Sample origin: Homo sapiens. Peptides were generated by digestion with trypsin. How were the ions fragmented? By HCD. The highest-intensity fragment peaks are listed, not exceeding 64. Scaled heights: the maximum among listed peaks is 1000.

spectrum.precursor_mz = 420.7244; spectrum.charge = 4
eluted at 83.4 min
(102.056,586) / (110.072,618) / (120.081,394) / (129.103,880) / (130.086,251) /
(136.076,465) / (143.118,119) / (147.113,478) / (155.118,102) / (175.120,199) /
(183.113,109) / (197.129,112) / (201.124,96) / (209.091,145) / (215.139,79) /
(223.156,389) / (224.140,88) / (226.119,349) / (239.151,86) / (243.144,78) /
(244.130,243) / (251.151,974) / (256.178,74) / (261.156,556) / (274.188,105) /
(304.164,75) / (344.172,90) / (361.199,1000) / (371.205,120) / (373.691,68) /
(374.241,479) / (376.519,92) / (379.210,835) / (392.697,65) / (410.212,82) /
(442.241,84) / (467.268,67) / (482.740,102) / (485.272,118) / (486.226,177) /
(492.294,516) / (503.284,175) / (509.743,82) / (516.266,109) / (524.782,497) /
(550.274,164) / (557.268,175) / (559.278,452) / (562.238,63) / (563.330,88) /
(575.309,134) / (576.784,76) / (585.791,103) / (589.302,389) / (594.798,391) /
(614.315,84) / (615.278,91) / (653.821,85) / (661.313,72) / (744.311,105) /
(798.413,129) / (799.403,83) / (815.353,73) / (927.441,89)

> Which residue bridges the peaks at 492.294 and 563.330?
The gap comes to 71.036. The residue that fits is alanine (A), residue mass 71.037.

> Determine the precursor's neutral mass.
The value is 1678.868 Da, the product of (m/z − 1.00728) and 4.

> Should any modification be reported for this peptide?
Yes, modified as follows: deamidation on N8.

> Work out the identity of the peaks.
147.113 y1 | 261.156 y2 | 374.241 y3 | 503.284 y4 | 509.743 y8^2 | 559.278 y9^2 | 594.798 y10^2 | 251.151 b2 | 379.210 b3 | 492.294 b4 | 563.330 b5 | 467.268 b8^2 | 524.782 b9^2 | 589.302 b10^2 | 653.821 b11^2 | 129.103 y1-18 | 130.086 y1-17 | 243.144 y2-18 | 244.130 y2-17 | 485.272 y4-18 | 614.315 y5-18 | 550.274 y9-18^2 | 585.791 y10-18^2 | 361.199 b3-18 | 516.266 b9-17^2 | 223.156 a2 | 256.178 internal-VR | 371.205 internal-VRN(deam) | 442.241 internal-AVRN(deam) | 102.056 Imm-E | 110.072 Imm-H

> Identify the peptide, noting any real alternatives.
* HLQLAVRN(deam)DEELNK 0.99

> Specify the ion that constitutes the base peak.
m/z 361.199 is identified as b3-18, representing the first 3 residues (HLQ), charge 1+ after loss of water.

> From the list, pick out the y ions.
y1, y2, y3, y4, y8, y9 and y10.